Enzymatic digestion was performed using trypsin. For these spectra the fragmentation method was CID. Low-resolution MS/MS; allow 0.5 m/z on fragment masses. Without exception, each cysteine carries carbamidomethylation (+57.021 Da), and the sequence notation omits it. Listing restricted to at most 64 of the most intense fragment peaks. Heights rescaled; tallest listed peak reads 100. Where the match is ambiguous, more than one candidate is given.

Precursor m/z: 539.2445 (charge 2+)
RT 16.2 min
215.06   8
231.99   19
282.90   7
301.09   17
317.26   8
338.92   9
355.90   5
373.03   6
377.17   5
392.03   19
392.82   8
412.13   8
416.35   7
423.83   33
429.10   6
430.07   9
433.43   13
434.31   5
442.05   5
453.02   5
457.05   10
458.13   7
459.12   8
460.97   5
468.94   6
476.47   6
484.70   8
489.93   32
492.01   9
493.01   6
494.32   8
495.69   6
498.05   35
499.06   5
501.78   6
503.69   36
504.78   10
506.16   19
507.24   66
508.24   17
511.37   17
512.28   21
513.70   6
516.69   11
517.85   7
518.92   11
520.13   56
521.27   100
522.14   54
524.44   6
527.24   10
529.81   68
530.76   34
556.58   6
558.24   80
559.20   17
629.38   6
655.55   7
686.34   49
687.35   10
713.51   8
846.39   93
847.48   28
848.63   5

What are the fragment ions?
317.26: y(3) +VAK | 558.24: y(6) +PGS | 629.38: y(7) +A | 686.34: y(8) +G | 846.39: y(9) +C | 423.83: y(9)++ | 503.69: y(10)++ +C | 231.99: b(2) +AC | 392.03: b(3) +C | 520.13: b(5) +GA | 559.20: y(6) 13C | 687.35: y(8) 13C | 847.48: y(9) 13C

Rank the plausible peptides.
ACCGAPGSVAK
Confidence in the match: 0.99

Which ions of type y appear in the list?
y3, y6, y7, y8, y9 and y10.

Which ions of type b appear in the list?
b2, b3 and b5.

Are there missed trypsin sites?
No.